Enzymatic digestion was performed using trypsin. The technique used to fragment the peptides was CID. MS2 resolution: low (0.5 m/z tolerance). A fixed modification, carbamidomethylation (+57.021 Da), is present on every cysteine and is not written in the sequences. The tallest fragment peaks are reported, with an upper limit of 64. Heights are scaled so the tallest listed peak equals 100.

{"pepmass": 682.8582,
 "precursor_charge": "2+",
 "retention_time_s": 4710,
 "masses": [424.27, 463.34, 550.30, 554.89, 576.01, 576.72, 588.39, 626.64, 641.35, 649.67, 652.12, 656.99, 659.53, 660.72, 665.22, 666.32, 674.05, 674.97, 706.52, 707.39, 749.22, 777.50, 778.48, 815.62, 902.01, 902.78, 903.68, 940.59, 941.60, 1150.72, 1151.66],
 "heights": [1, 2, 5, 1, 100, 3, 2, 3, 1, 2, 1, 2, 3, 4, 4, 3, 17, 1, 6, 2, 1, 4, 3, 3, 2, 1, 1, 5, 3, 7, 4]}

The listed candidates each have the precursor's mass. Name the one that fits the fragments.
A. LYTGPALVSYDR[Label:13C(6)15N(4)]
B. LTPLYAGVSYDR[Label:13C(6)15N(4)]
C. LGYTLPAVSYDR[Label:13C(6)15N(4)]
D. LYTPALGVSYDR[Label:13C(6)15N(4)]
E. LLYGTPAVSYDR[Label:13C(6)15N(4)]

B - LTPLYAGVSYDR[Label:13C(6)15N(4)].

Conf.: 0.99
Fragment assignments:
- 576.01: y10++
- 674.05: precursor-H2O++
- 1150.72: y10
- 706.52: y6
- 940.59: y8
- 550.30: y4
- 1151.66: y10 13C
- 777.50: y7
- 941.60: y8 13C
- 815.62: b8
- 626.64: y11++
- 659.53: b6
- 778.48: y7 13C
- 588.39: b5
- 463.34: y3
- 707.39: y6 13C